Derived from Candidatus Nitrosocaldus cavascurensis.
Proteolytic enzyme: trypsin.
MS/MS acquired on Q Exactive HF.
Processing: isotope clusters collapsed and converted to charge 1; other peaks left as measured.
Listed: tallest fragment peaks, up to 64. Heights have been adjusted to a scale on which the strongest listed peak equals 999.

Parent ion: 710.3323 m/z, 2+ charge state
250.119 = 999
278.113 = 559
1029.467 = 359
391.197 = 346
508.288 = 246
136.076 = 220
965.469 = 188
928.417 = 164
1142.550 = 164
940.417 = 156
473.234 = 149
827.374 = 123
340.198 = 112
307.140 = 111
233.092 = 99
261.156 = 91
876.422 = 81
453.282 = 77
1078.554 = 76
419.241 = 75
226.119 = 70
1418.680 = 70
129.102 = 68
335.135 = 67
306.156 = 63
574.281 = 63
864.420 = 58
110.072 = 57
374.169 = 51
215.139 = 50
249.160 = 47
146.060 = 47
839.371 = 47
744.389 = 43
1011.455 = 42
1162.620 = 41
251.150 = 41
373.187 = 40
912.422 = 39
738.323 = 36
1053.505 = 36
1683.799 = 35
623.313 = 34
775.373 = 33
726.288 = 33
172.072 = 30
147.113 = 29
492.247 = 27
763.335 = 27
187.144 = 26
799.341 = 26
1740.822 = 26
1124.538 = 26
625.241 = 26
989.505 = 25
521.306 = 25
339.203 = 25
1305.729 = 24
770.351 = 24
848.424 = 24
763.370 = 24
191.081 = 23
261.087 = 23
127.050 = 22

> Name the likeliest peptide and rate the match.
NYITTGM[Oxidation]DPAHIA, 99%

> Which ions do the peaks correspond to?
y3 +HIA (340.198); y5 +PA (508.288); y6 +D (623.313); y7 +M[Oxidation] (770.351); y8 +G (827.374); y9 +T (928.417); y10 +T (1029.467); y11 +I (1142.550); b2 +NY (278.113); b3 +I (391.197); b4 +T (492.247); y8-CH4SO (763.370); y9-CH4SO (864.420); y10-CH4SO (965.469); y10-H2O (1011.455); y11-CH4SO (1078.554); y11-H2O (1124.538); b2-NH3 (261.087); b3-H2O (373.187); b3-NH3 (374.169); a2 (250.119); internal IT-CO (187.144); internal IT (215.139); internal HI (251.150); internal PAH (306.156); internal PAHI (419.241); imm. H (110.072); imm. Y (136.076)

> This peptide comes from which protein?
YNCE-like beta-propeller domain-containing protein (NCAV_0415, A0A2K5APS5), residues 397 to 409.